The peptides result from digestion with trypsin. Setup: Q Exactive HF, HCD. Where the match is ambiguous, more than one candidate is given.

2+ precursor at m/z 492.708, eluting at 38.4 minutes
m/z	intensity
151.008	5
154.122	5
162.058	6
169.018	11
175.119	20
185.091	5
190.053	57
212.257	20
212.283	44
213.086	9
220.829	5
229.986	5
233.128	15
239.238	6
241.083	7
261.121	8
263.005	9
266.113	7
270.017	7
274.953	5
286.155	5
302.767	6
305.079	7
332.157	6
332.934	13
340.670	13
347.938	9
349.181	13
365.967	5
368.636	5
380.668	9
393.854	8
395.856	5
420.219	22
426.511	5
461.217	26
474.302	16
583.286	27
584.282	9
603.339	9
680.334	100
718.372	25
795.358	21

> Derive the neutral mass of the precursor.
983.401 Da; that is (m/z − 1.00728) times 2.

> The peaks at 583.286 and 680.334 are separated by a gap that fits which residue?
The distance between the peaks is 97.048, which fits the residue mass of proline (P), 97.053.

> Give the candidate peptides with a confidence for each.
(+42.01)-M(+15.99)DPYASSR
Confidence in the match: firm

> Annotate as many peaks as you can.
a1	162.058
y1	175.119
internal-DP-CO	185.091
b1	190.053
internal-DP	213.086
internal-PY-CO	233.128
b2-CH4SO	241.083
internal-PY	261.121
b2	305.079
y3-NH3	332.157
y6^2+	340.670
y3	349.181
y4	420.219
y5	583.286
y6	680.334
y7	795.358

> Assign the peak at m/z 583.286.
m/z 583.286 is y5: the last 5 residues (YASSR), charge 1+.

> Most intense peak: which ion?
The ion y6 accounts for m/z 680.334: the last 6 residues (PYASSR), charge 1+.

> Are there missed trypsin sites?
Zero missed sites.

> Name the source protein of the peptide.
Uncharacterized protein (CHLRE_11g467752v5, A8JBY9), residues 1 to 8.